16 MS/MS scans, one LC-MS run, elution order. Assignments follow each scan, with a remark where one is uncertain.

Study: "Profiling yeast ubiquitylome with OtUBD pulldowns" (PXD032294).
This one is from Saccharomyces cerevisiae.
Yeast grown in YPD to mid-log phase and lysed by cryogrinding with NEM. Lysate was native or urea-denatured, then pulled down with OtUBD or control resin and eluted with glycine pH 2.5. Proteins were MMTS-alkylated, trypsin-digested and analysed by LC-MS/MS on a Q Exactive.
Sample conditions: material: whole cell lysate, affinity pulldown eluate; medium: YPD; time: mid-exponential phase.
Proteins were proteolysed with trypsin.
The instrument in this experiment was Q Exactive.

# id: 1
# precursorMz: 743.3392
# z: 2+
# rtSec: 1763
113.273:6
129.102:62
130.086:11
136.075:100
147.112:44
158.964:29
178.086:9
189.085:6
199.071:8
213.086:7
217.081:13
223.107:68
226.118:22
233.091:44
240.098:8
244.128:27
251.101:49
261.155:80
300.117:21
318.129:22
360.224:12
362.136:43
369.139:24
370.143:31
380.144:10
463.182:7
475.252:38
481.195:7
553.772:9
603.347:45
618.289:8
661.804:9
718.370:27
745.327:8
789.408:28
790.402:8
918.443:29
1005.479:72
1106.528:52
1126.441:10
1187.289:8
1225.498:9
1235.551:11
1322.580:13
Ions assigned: 136.075 is Imm-Y, 261.155 is y(2), 1005.479 is y(9), 223.107 is a(2), 129.102 is y(1)-H2O, 1106.528 is y(10), 251.101 is b(2), 603.347 is y(5), 233.091 is b(2)-H2O, 147.112 is y(1), 362.136 is b(3)-H2O, 475.252 is y(4), 918.443 is y(8), 789.408 is y(7), 244.128 is y(2)-NH3, 718.370 is y(6), 318.129 is int. SET, 300.117 is int. SET-H2O, 217.081 is int. SE, 360.224 is y(3), 130.086 is y(1)-NH3, 1235.551 is y(11), 380.144 is b(3), 1126.441 is b(10), 1225.498 is b(11), 661.804 is y(12)++, 553.772 is y(10)++, 618.289 is y(11)++, 199.071 is int. SE-H2O, 463.182 is b(4)-H2O, 481.195 is b(4), 189.085 is int. TS
Top hit: YSETSEADKDVNK - 99%

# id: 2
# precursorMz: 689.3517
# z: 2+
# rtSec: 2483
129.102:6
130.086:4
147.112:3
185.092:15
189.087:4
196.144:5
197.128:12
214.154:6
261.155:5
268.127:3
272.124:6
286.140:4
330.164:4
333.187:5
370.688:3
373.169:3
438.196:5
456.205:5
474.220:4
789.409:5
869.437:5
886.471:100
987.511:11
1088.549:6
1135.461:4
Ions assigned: 886.471 is y(9), 987.511 is y(10), 272.124 is b(3)-H2O, 1088.549 is y(11), 789.409 is y(8), 869.437 is y(9)-NH3, 333.187 is y(3), 189.087 is b(2), 474.220 is b(5)-H2O, 373.169 is b(4)-H2O
Top hit: TSTTTPTGNAIASR - 90%

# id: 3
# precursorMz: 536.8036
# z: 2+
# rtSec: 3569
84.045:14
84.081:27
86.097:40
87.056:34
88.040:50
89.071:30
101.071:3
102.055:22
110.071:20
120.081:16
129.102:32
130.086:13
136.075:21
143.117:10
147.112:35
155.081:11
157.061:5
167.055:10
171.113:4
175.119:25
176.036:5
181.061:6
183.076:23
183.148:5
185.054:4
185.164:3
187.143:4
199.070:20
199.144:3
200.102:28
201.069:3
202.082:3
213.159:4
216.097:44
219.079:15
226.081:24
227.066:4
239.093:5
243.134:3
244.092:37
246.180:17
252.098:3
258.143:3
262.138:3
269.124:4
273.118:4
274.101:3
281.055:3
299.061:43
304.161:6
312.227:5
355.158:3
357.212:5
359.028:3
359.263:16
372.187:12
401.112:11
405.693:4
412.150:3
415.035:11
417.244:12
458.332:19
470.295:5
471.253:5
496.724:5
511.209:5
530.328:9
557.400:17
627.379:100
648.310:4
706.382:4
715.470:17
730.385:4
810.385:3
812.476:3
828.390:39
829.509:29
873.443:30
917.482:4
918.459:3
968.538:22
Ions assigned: 216.097 is a(2), 86.097 is Imm-L/I, 244.092 is b(2), 147.112 is y(1), 87.056 is a(1), 129.102 is y(1)-H2O, 829.509 is y(8), 84.081 is Imm-K-NH3, 226.081 is b(2)-H2O, 102.055 is Imm-E, 458.332 is y(4), 246.180 is y(2), 557.400 is y(5), 715.470 is y(7), 359.263 is y(3), 84.045 is Imm-E-H2O, 130.086 is y(1)-NH3, 372.187 is int. NSAV, 357.212 is int. SAVV, 312.227 is int. VVL, 227.066 is b(2)-NH3, 273.118 is int. NSA, 258.143 is int. SAV
Top hit: NENSAVVLVK - 99%

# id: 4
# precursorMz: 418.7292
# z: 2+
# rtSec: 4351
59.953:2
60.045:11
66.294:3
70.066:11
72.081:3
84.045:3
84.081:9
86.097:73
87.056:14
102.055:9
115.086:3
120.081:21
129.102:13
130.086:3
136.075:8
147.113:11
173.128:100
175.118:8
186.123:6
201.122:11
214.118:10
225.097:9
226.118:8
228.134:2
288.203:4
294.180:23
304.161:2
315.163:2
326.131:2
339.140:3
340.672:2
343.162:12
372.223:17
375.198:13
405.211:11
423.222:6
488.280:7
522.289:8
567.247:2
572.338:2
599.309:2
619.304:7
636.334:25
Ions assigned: 173.128 is a(2), 86.097 is Imm-L/I, 636.334 is y(5), 294.180 is y(2), 120.081 is Imm-F, 87.056 is Imm-N, 129.102 is y(1)-H2O, 343.162 is int. NVE, 147.113 is y(1), 201.122 is b(2), 60.045 is a(1), 405.211 is y(3)-H2O, 214.118 is int. NV, 84.081 is Imm-K-NH3, 102.055 is Imm-E, 522.289 is y(4), 619.304 is y(5)-NH3, 186.123 is int. NV-CO, 423.222 is y(3), 84.045 is Imm-E-H2O, 130.086 is y(1)-NH3, 72.081 is Imm-V, 315.163 is b(3), 228.134 is int. LN
Top hit: SLNVEFK - 99%

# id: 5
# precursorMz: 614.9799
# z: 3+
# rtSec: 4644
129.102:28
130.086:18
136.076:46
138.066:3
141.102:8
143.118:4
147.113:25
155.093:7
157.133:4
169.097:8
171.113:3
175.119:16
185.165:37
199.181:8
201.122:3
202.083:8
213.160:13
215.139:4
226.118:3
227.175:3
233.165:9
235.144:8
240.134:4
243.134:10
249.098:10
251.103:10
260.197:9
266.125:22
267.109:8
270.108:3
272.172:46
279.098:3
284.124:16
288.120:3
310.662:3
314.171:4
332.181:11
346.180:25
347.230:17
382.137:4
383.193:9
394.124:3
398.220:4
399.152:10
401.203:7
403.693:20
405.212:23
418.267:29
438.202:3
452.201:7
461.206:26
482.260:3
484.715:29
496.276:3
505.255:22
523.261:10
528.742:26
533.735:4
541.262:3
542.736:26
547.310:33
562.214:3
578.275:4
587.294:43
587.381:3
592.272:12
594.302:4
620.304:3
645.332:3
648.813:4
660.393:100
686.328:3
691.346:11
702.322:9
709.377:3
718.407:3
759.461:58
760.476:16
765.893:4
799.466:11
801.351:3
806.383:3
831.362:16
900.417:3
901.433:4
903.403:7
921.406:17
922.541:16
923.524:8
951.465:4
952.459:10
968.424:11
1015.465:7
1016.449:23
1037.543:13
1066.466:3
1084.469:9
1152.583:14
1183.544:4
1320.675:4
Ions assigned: 660.393 is y(6), 759.461 is y(7), 136.076 is Imm-Y, 185.165 is int. VL-CO, 547.310 is y(5), 418.267 is y(4), 129.102 is y(1)-H2O, 461.206 is b(8)++, 542.736 is b(9)++, 147.113 is y(1), 346.180 is b(6)++, 266.125 is b(2), 505.255 is b(4)-H2O, 403.693 is b(7)++, 130.086 is y(1)-NH3, 921.406 is b(8), 347.230 is y(3), 284.124 is int. PAD, 1152.583 is y(10), 1037.543 is y(9), 213.160 is int. VL, 592.272 is b(10)++, 691.346 is b(6), 523.261 is b(4), 249.098 is b(2)-NH3, 243.134 is int. LE, 251.103 is int. DY-CO, 399.152 is int. PADD, 260.197 is y(2), 1084.469 is b(9), 141.102 is int. PA-CO, 169.097 is int. PA, 401.203 is int. LEAS, 452.201 is b(8)-H2O++, 903.403 is b(8)-H2O, 1320.675 is y(12), 1183.544 is b(10), 215.139 is int. LE-CO, 314.171 is int. LEA, 533.735 is b(9)-H2O++, 648.813 is b(11)++, 288.120 is int. EAS, 279.098 is int. DY, 310.662 is b(5)++, 270.108 is int. EAS-H2O, 806.383 is b(7), 1066.466 is b(9)-H2O, 562.214 is int. PADDY, 394.124 is int. DDY, 201.122 is y(4)-NH3++
Top hit: HQKEPADDYVLEASIK - 99%

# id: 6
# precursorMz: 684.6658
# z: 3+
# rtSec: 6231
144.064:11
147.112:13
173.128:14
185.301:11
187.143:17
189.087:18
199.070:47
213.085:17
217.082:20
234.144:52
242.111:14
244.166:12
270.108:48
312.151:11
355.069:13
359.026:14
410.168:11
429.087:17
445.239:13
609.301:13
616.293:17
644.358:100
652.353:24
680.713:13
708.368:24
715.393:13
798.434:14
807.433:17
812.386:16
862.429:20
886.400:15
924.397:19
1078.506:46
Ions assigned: 644.358 is y(6), 234.144 is y(2), 270.108 is b(3)-H2O, 199.070 is b(2)-H2O, 1078.506 is y(10), 217.082 is b(2), 862.429 is y(8), 189.087 is a(2), 213.085 is int. PD, 616.293 is b(6), 798.434 is y(8)-CH4SO, 147.112 is y(1), 715.393 is y(7)
Top hit: DTASQISATVSEM[Oxidation]APDVVSK - 90%

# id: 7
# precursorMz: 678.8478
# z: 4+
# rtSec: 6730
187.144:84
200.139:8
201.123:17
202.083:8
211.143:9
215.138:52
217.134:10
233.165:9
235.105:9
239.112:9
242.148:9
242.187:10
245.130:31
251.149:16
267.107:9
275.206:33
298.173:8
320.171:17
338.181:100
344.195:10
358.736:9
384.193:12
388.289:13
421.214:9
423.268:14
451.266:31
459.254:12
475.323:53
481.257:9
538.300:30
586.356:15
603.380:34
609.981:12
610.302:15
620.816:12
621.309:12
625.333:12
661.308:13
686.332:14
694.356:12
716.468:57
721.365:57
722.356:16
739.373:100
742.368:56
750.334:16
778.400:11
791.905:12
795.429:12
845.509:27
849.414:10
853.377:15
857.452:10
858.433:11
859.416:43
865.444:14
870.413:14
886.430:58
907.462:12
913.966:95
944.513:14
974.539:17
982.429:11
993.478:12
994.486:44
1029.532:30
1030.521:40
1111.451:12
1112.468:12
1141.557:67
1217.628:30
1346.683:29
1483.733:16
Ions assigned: 739.373 is b(7), 338.181 is b(3), 913.966 is y(15)++, 886.430 is b(8), 716.468 is y(6), 721.365 is b(7)-H2O, 742.368 is y(12)++, 475.323 is y(4), 603.380 is y(5), 275.206 is y(2), 451.266 is b(4), 245.130 is int. FP, 1217.628 is y(10), 538.300 is b(5), 1346.683 is y(11), 845.509 is y(7), 974.539 is y(8), 320.171 is b(3)-H2O, 201.123 is b(2), 722.356 is b(7)-NH3, 1483.733 is y(12), 251.149 is int. HL, 586.356 is y(5)-NH3, 865.444 is y(14)++, 423.268 is a(4), 388.289 is y(3), 625.333 is b(6), 791.905 is y(13)++, 344.195 is int. PFV, 242.187 is int. LK, 217.134 is b(4)-H2O++, 242.148 is int. LQ, 239.112 is int. HE-CO, 267.107 is int. HE, 481.257 is int. PFVH, 358.736 is y(6)++, 202.083 is int. SN
Top hit: LSHLSSNFPFVHENEEELQSLKK - 99%

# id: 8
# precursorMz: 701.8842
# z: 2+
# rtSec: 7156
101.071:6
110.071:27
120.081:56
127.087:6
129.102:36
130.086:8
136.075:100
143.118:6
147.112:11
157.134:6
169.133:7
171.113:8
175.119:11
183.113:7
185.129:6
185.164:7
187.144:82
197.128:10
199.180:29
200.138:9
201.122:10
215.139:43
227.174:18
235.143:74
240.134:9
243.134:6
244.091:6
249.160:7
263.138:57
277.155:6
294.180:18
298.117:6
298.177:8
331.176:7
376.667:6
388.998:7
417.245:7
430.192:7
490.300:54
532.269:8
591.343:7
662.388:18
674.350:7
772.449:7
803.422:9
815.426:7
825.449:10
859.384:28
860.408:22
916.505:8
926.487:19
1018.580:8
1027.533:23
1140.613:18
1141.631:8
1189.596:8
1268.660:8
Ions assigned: 136.075 is Imm-Y, 187.144 is int. LT-CO, 235.143 is a(2), 263.138 is b(2), 120.081 is Imm-F, 490.300 is y(4), 215.139 is int. LT, 129.102 is y(1)-H2O, 1027.533 is y(9), 926.487 is y(8), 294.180 is y(2), 662.388 is y(6), 1140.613 is y(10), 147.112 is y(1), 825.449 is y(7), 197.128 is int. PV, 130.086 is y(1)-NH3, 591.343 is y(5), 169.133 is int. PV-CO, 277.155 is y(2)-NH3
Top hit: VYLTTYATPVFK - 99%

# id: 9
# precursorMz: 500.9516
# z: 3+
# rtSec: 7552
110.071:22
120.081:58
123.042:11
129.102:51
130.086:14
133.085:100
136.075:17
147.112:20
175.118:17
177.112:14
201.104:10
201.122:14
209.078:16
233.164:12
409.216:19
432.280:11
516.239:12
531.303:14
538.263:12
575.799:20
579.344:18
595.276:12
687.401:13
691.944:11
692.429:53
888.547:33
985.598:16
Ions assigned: 120.081 is Imm-F, 692.429 is y(6), 129.102 is y(1)-H2O, 888.547 is y(8), 147.112 is y(1), 579.344 is y(5), 985.598 is y(9), 130.086 is y(1)-NH3, 516.239 is b(5), 595.276 is b(6)-H2O, 432.280 is y(4)
Top hit: VSNNTPPVLFATLK - 90%

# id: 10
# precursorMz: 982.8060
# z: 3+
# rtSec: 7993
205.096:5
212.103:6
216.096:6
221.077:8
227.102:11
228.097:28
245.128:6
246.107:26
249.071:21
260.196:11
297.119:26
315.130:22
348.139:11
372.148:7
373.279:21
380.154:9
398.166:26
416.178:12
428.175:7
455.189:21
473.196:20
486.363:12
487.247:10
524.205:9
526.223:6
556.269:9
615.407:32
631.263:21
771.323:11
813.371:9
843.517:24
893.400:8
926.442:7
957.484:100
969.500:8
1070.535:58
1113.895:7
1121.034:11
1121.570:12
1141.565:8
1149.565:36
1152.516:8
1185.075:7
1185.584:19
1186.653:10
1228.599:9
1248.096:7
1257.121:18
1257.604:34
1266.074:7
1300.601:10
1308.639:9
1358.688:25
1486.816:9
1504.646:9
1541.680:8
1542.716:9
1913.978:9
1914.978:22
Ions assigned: 957.484 is y(18)++, 1070.535 is y(20)++, 1149.565 is y(22)++, 615.407 is y(5), 228.097 is b(3)-H2O, 246.107 is b(3), 1358.688 is y(12), 843.517 is y(7), 315.130 is b(4)-H2O, 631.263 is b(8)-H2O, 373.279 is y(3), 473.196 is b(6)-H2O, 1185.584 is y(23)++ M+1, 1257.121 is y(25)++, 486.363 is y(4), 416.178 is b(5)-H2O, 260.196 is y(2), 227.102 is int. PE, 1186.653 is y(10), 1228.599 is y(24)++, 1913.978 is y(18), 556.269 is int. PGSGEK, 1185.075 is y(23)++, 1248.096 is y(25)-H2O++, 428.175 is int. PGSGE, 216.096 is int. GSA
Top hit: SGTSTGSAGTPEPGSGEKGDDIDLDELLLK - 99%
Likely interfering peptide: VC[Methylthio]VLDDGYQIYYGPADK [z=2] - 249.071 is b(2), 348.139 is b(3), 487.247 is y(5), 813.371 is y(7), 1504.646 is y(13)

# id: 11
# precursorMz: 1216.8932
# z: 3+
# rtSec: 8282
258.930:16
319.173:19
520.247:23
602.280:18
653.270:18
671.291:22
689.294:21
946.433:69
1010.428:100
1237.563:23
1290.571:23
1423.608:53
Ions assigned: 1010.428 is y(10), 946.433 is y(10)-CH4SO, 1423.608 is y(14), 1237.563 is y(12), 1290.571 is b(11), 520.247 is y(5), 671.291 is b(6)-H2O, 689.294 is b(6), 319.173 is y(3), 602.280 is int. PDFIE
Top hit: EDTTIEPDFIEPDAPLAASGGVADNIGGTM[Oxidation]QNSGSR - 60%

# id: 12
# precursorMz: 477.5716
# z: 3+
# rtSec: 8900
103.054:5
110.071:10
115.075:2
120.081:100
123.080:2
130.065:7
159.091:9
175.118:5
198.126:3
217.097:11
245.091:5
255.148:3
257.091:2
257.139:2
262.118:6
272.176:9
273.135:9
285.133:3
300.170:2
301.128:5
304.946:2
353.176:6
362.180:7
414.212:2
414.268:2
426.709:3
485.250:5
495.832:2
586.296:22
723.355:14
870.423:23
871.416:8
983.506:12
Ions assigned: 120.081 is Imm-F, 870.423 is y(6), 586.296 is y(4), 723.355 is y(5), 983.506 is y(7), 110.071 is Imm-H, 159.091 is Imm-W, 272.176 is int. WL-CO, 273.135 is int. NW-CO, 362.180 is y(5)++, 262.118 is b(2), 353.176 is y(5)-H2O++, 485.250 is y(3), 175.118 is y(1), 245.091 is b(2)-NH3, 301.128 is int. NW, 285.133 is int. FH, 426.709 is y(6)-H2O++, 414.212 is int. NWL, 300.170 is int. WL, 257.139 is int. FH-CO
Top hit: FNWLFHTYFR - 99%

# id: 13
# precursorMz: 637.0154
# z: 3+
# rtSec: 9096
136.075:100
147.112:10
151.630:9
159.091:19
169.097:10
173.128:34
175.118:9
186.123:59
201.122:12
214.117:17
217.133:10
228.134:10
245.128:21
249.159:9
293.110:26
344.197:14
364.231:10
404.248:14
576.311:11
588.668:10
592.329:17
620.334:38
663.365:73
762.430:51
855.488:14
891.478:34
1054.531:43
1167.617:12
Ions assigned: 136.075 is Imm-Y, 663.365 is y(7), 186.123 is a(2), 762.430 is y(8), 1054.531 is y(10), 891.478 is y(9), 173.128 is int. SL-CO, 293.110 is int. YE, 592.329 is y(6), 214.117 is b(2), 855.488 is b(8), 404.248 is y(4), 201.122 is int. SL, 1167.617 is y(11), 228.134 is int. IN, 147.112 is y(1)
Top hit: NVINSTLIYEVATSGSLK - 99%

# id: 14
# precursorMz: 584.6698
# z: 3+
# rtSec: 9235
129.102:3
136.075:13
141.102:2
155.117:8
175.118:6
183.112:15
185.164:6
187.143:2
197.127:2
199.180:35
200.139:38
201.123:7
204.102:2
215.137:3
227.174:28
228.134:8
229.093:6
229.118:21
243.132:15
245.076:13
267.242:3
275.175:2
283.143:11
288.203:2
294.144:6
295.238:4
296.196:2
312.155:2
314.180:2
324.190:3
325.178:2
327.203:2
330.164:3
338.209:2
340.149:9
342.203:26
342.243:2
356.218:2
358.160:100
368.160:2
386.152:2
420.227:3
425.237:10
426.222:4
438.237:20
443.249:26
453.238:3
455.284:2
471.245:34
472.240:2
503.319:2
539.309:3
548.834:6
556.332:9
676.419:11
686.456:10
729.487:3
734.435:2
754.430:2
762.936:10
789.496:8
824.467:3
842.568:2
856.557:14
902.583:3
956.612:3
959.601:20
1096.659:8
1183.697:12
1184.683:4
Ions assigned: 200.139 is a(2), 959.601 is y(8), 1183.697 is y(10), 676.419 is y(5), 762.936 is y(14)++, 1096.659 is y(9), 789.496 is y(6), 228.134 is b(2), 229.093 is int. GGN, 175.118 is y(1), 548.834 is y(9)++, 902.583 is y(7), 754.430 is y(14)-NH3++, 288.203 is y(2)
Top hit: NLGGNISHGLLFQILR - 99%

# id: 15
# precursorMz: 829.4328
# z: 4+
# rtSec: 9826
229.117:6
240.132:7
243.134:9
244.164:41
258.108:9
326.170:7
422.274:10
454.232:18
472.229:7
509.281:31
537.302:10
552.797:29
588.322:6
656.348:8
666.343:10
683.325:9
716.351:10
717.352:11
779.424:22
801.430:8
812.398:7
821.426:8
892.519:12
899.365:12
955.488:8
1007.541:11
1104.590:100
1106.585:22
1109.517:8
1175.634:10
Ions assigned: 1104.590 is y(9), 552.797 is y(9)++, 779.424 is y(6), 892.519 is y(7), 1007.541 is y(8), 537.302 is y(4), 422.274 is y(3), 1175.634 is y(10), 666.343 is y(5), 243.134 is int. LE, 683.325 is int. PDLLED, 258.108 is b(2), 821.426 is b(7)-H2O, 326.170 is int. PDL, 588.322 is y(10)++, 229.117 is int. EV
Top hit: EQKPINEVYAQVTHLFQNAPDLLEDFKK - 90%

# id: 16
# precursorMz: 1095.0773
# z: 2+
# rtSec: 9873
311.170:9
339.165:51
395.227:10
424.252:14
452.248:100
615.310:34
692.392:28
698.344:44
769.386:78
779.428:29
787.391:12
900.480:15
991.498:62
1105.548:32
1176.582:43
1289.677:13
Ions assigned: 452.248 is b(4), 769.386 is b(7)-H2O, 991.498 is y(9), 339.165 is b(3), 698.344 is b(6)-H2O, 1176.582 is y(11), 615.310 is b(5), 1105.548 is y(10), 779.428 is y(7), 692.392 is y(6), 900.480 is b(8), 424.252 is a(4), 1289.677 is y(12), 787.391 is b(7), 395.227 is y(3), 311.170 is a(3)
Top hit: [Gln->pyro-Glu]-QNILYTALLANPDSPSLTFK - 99%